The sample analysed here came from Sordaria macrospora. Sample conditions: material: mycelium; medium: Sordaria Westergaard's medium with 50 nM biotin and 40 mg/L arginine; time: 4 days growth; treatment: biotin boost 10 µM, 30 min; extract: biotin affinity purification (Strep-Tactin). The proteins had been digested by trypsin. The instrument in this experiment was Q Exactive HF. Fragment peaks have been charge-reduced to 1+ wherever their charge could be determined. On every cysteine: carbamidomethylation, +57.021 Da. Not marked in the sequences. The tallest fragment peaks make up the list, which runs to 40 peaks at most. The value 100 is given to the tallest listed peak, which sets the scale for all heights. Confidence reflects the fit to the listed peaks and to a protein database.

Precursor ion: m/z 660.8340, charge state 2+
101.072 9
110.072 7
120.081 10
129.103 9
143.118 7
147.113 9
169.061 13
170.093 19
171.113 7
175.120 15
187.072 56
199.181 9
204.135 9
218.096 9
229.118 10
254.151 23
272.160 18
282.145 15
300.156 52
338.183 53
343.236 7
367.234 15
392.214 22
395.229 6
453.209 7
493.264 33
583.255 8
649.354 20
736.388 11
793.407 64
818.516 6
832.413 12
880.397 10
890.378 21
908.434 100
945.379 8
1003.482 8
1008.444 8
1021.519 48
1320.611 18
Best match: EGIIDGSGVTSTGK (99%)
Modified residues: none; Elemental formula: C54H93N15O23; Mass error: -2.6 ppm; Share of listed intensity explained: 64%; Cleavages seen: 10 of 13; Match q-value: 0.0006; Order not shown by the fragments: E1-G2, G8-V9, S11-T12
Ion assignments: {"y10+": 908.434, "y9+": 793.407, "b2+": 187.072, "b3+": 300.156, "y11+": 1021.519, "y5+": 493.264, "y4+": 392.214, "y7+": 649.354, "a3+": 272.160, "b3-H2O+": 282.145, "b2-H2O+": 169.061, "y8+": 736.388, "internal ID": 229.118, "y2+": 204.135, "y1-H2O+": 129.103, "y1+": 147.113, "internal GI": 171.113, "internal GI-CO": 143.118, "b4-H2O+": 395.229}